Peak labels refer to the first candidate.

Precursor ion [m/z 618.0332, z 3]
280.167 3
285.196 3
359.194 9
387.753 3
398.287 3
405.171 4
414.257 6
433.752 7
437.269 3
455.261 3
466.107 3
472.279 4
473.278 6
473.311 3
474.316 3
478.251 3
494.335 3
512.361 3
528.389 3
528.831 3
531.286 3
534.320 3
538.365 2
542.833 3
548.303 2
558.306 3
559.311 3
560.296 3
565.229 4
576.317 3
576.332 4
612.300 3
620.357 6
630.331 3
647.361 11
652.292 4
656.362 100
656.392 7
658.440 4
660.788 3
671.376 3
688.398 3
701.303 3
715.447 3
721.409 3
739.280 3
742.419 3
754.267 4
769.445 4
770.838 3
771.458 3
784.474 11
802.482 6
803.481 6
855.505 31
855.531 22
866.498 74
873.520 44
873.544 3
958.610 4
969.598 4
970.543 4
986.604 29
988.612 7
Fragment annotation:
ion	m/z
y3	359.19
y8(2+)	433.75
b8(2+)	437.27
y4	472.28
b4-17	494.34
y5	559.31
y6	656.36
y13(2+)	671.38
b6	715.45
y7	769.45
b7-18	784.47
b7	802.48
b8-18	855.51
y8	866.50
b8	873.52
a9	958.61
b9	986.60
Sequences that fit:
1. (+57.02)-LLVKFGSAIPIPSLPDK (65%)
2. LLVK(+57.02)FGSAIPIPSLPDK (10%)
3. another sequence or form (25%)
Same sequence; the site is what is uncertain.

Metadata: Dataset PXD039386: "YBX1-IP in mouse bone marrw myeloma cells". In terms of species, the sample is from Mus musculus. The sample: material: bone marrow myeloma cells; treatment: immunoprecipitation with anti-YBX1 antibody; extract: YBX1 immunoprecipitate, in-gel trypsin digest. Protease for the digest: trypsin. Note that the data were acquired on Q Exactive HF with CID fragmentation.